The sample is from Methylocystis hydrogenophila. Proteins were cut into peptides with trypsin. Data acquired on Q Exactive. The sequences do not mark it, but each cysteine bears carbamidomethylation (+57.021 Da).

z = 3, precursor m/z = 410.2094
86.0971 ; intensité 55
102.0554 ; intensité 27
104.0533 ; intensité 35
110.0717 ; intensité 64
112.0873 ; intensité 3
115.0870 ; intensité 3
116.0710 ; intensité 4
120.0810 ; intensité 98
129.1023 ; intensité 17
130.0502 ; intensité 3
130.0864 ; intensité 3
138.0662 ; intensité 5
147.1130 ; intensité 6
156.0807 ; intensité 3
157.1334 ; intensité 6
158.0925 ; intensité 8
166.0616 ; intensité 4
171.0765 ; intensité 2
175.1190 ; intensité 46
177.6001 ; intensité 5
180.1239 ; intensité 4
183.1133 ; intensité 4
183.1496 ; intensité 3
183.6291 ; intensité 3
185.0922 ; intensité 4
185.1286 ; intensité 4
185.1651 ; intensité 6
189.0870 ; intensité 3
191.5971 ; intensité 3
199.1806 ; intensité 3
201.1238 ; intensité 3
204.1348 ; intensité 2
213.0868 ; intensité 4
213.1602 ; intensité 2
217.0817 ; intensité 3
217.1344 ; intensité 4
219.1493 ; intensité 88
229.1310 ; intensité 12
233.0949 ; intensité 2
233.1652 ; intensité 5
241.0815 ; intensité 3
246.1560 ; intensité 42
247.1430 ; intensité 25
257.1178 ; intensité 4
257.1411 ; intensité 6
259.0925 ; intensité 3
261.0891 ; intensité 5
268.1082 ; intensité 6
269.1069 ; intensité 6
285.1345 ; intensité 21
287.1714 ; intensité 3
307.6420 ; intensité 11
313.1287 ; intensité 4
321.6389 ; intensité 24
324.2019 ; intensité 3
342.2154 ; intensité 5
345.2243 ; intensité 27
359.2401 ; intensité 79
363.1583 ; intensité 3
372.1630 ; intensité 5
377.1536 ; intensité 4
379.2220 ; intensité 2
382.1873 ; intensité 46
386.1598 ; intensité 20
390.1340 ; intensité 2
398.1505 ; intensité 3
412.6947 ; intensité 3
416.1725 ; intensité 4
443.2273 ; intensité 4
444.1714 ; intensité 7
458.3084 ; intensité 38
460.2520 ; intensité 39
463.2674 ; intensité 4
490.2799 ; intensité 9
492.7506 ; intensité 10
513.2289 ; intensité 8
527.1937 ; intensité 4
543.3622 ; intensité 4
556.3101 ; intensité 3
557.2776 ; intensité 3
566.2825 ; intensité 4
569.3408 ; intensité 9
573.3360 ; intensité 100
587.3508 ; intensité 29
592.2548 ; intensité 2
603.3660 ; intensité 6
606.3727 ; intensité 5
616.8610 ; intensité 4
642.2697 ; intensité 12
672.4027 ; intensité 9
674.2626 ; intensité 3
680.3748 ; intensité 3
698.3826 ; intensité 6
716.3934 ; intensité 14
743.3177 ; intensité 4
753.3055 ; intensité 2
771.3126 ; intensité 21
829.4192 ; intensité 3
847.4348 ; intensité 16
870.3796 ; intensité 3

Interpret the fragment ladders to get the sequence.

The 3+ precursor at m/z 410.2094 corresponds to a neutral mass of 1227.606 Da.

Reading the y ions from the C-terminus, with water plus a proton (19.018) as the start:
y1 175.1190: +156.1012 = R
y2 246.1560: +71.0370 = A
y3 359.2401: +113.0841 = L/I
y4 458.3084: +99.0683 = V
y5 587.3508: +129.0424 = E
y6 716.3934: +129.0426 = E
y7 847.4348: +131.0414 = M
MH+ minus the last y ion: 381.18 = a stretch that the mass alone does not identify

b ions: N-terminus first, starting mass one proton (1.007):
b 382.1873: +381.1800 = a stretch that the mass alone does not identify
b 513.2289: +131.0416 = M
b 642.2697: +129.0408 = E
b 771.3126: +129.0429 = E
b 870.3796: +99.0670 = V
Step from the final b ion to the whole peptide (MH+ - H2O): 340.22 = a stretch that the mass alone does not identify

What the steps support is [gap 381.1800]MEEVLAR; they leave the rest open. Mass does not tell L from I, so L stands for either.

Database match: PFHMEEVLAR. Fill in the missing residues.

Gap 381.1800 -> PFH (381.180)
The peptide's calculated mass is 1227.607 Da.

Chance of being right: 99%
Ion assignments:
86.0971 → L/I immonium
102.0554 → E immonium
104.0533 → M immonium
110.0717 → H immonium
112.0873 → R-17 immonium
120.0810 → F immonium
157.1334 → internal LA-28
158.0925 → y1-17
175.1190 → y1
180.1239 → y3^2
185.1286 → internal LA
185.1651 → internal VL-28
191.5971 → b3^2
213.1602 → internal VL
217.1344 → a2
229.1310 → y2-17
233.0949 → internal ME-28
241.0815 → internal EE-18
246.1560 → y2
257.1178 → b4^2
257.1411 → internal FH-28
259.0925 → internal EE
261.0891 → internal ME
269.1069 → internal HM
285.1345 → internal FH
321.6389 → b5^2
342.2154 → y3-17
359.2401 → y3
377.1536 → b6-18^2
382.1873 → b3
386.1598 → b6^2
390.1340 → internal MEE
398.1505 → internal HME
416.1725 → internal FHM
458.3084 → y4
492.7506 → y8^2
513.2289 → b4
527.1937 → internal HMEE
557.2776 → y9-18^2
566.2825 → y9^2
569.3408 → y5-18
587.3508 → y5
642.2697 → b5
698.3826 → y6-18
716.3934 → y6
743.3177 → a6
753.3055 → b6-18
771.3126 → b6
829.4192 → y7-18
847.4348 → y7
870.3796 → b7